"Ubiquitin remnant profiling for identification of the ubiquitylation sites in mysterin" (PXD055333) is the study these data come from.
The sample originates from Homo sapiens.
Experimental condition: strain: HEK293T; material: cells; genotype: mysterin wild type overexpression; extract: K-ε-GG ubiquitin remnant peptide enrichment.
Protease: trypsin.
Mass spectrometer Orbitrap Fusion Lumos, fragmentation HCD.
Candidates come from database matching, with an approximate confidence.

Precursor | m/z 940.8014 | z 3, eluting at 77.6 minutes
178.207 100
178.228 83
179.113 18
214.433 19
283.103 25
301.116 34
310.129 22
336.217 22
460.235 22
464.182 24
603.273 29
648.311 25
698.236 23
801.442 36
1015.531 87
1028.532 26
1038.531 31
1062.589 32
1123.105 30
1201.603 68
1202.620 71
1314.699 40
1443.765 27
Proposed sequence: EGNYLAVGTSSAEVQLWDVQQQK[+114.0429]R (fairly confident)
Molecular formula: C121H190N36O42
Mass error: -0.5 ppm
Neutral mass: 2819.382 Da
Order not fixed by the main ion series: E1-N3, L5-A6, V7-Q15, D18-V19, Q20-R24
Ion assignments: y5 = 801.442, y7 = 1015.531, y8 = 1201.603, y9 = 1314.699, b3 = 301.116, b4 = 464.182, b6 = 648.311, y17-H2O^2+ = 1028.532, b3-H2O = 283.103